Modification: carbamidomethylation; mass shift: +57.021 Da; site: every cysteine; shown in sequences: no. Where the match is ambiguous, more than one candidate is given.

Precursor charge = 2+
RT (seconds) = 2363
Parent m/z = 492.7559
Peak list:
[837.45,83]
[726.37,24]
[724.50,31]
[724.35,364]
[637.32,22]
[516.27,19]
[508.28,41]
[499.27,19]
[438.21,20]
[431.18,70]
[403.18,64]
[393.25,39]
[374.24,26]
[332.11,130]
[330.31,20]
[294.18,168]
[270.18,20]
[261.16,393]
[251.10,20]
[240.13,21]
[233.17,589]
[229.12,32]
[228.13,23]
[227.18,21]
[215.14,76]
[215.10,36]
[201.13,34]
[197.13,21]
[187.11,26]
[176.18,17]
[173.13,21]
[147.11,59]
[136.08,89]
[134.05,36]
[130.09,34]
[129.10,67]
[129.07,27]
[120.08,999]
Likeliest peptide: FLSEDVFK (prob. 99%)
Elemental formula: C47H69N9O14
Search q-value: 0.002
Taxon: Homo sapiens
Neutral mass: 983.497 Da
Order taken from the database: F1-L2
Explained peaks: {"Imm-F": 120.08, "a2": 233.17, "b2": 261.16, "y6": 724.35, "y2": 294.18, "int. SED": 332.11, "int. SEDV": 431.18, "y1-H2O": 129.10, "y1": 147.11, "y4": 508.28, "y3": 393.25, "int. DV": 215.10, "int. LS": 201.13, "y1-NH3": 130.09, "int. DV-CO": 187.11, "y5": 637.32, "int. LS-CO": 173.13}

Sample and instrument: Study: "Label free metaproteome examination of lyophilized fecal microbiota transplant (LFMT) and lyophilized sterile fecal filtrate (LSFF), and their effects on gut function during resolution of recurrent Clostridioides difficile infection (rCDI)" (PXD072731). The biological material was derived from Homo sapiens. Products resuspended in water, centrifuged into soluble and insoluble fractions; SDS boiling, bead-beating, FASP trypsin/LysC digestion, C18 cleanup; label-free DDA on Vanquish Neo nanoLC with EASY-Spray C18 column and Orbitrap Exploris 480. The digest was prepared with trypsin. How were the spectra acquired? On Orbitrap Exploris 480, using HCD.